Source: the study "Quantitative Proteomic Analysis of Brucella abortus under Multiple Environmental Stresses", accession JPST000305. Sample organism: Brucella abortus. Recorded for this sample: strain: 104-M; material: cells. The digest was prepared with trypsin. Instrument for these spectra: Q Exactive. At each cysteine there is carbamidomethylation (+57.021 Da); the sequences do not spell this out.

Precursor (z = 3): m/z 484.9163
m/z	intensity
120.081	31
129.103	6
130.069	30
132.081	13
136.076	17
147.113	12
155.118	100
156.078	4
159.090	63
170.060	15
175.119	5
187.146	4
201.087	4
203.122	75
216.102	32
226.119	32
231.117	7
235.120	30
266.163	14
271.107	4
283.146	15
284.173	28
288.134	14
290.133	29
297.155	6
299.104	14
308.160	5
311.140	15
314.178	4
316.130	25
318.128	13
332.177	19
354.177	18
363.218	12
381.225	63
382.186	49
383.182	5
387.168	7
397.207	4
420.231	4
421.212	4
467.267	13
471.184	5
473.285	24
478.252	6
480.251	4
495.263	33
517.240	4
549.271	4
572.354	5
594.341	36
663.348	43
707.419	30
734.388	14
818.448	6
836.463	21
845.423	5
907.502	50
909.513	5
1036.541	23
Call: VMWEAEIVNPHK
Reliability: secure, 99%
Monoisotopic mass: 1451.7231 Da | Error: +2.7 ppm | Share of listed intensity explained: 40% | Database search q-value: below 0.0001 | Protein match: PyrC-1, dihydroorotase, multifunctional complex type protein (pyrC-1, Q57E74) | Organism: Brucella abortus | Residues whose order the peaks leave open: V1-M2
Peaks accounted for: 147.113 y1, 284.173 y2, 381.225 y3, 495.263 y4, 594.341 y5, 707.419 y6, 836.463 y7, 907.502 y8, 1036.541 y9, 231.117 b2, 129.103 y1-18, 266.163 y2-18, 818.448 y7-18, 203.122 a2, 387.168 int(WEA), 159.090 imm W